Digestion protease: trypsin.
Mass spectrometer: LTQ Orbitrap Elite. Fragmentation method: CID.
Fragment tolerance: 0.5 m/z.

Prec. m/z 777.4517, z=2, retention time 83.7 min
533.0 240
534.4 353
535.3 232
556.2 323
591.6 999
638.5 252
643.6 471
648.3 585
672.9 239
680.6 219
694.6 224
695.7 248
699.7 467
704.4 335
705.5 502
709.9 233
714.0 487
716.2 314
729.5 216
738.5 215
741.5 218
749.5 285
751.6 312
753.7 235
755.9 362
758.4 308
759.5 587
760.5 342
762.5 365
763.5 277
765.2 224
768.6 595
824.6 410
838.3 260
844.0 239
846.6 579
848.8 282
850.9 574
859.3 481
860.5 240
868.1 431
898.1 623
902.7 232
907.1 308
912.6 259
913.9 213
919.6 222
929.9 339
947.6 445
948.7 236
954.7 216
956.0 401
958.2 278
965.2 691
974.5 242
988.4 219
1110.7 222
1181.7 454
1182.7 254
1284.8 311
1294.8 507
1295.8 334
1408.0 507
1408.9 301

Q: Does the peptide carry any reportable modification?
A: None to report.

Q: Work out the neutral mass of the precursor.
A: Neutral mass = 2 × (m/z − 1.00728) = 1552.889 Da.

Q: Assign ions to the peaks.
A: y_11+ = 1284.8 | b_8+ = 947.6 | b_9+ +Y = 1110.7 | b_10+ +A = 1181.7 | b_11+ +L = 1294.8 | b_12+ +L = 1408.0 | a_8+ = 919.6 | precursor-H2O++ = 768.6 | b_8+ isotope = 948.7 | b_10+ isotope = 1182.7 | b_11+ isotope = 1295.8 | b_12+ isotope = 1408.9

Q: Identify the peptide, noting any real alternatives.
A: LRPGNFYVYALLK
Certainty: fairly confident

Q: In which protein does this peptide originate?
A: Uncharacterized protein (BAE27_00950, A0A1E7YQX4), residues 23 to 35.

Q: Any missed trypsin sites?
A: Missed sites: 0.

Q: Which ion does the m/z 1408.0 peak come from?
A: That peak, m/z 1408.0, is b_12+: the first 12 residues (LRPGNFYVYALL), charge 1+.

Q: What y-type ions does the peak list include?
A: y11.